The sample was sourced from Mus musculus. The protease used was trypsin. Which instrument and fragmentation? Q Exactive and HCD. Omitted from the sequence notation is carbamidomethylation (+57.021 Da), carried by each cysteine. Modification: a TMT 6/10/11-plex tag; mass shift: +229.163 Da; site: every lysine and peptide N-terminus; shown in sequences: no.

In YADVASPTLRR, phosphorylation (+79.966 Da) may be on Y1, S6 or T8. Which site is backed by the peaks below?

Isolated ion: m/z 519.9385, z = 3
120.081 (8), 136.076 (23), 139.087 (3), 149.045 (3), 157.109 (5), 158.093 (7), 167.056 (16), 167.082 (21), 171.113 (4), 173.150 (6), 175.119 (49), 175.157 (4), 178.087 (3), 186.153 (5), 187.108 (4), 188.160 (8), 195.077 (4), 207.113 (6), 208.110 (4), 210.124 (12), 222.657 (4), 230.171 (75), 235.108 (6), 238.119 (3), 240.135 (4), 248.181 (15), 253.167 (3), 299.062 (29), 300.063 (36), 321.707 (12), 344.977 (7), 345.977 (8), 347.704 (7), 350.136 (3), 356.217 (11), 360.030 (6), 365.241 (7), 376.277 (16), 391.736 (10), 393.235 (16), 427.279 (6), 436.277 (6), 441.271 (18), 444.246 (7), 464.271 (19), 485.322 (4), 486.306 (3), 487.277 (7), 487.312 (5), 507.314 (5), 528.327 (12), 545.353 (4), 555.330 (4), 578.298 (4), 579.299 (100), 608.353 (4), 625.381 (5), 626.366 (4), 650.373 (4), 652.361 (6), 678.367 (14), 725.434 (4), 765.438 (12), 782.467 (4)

The residue carrying it is S6: YADVAS[+79.9663]PTLRR. Localization to S6 is in line with y5 2+ at 321.707 and y4 at 545.353; localization to T8 is not. When tested against b1 at 393.235, b2 at 464.271 and b3 at 579.299, the placement at S6 holds and the placement at Y1 does not.

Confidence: 0.99
Fragment annotation:
175.119 y1
222.657 y3 2+
545.353 y4
321.707 y5 2+
393.235 b1
464.271 b2
579.299 b3
678.367 b4
157.109 y1-H2O
158.093 y1-NH3
427.279 y3-NH3
528.327 y4-NH3
625.381 y5-NH3
356.217 y6-H3PO4 2+
782.467 y7-H3PO4
391.736 y7-H3PO4 2+
441.271 y8-H3PO4 2+
365.241 a1
436.277 a2
650.373 a4
487.277 precursor-H3PO4 3+
171.113 internal VA
136.076 Imm-Y
230.171 tag ion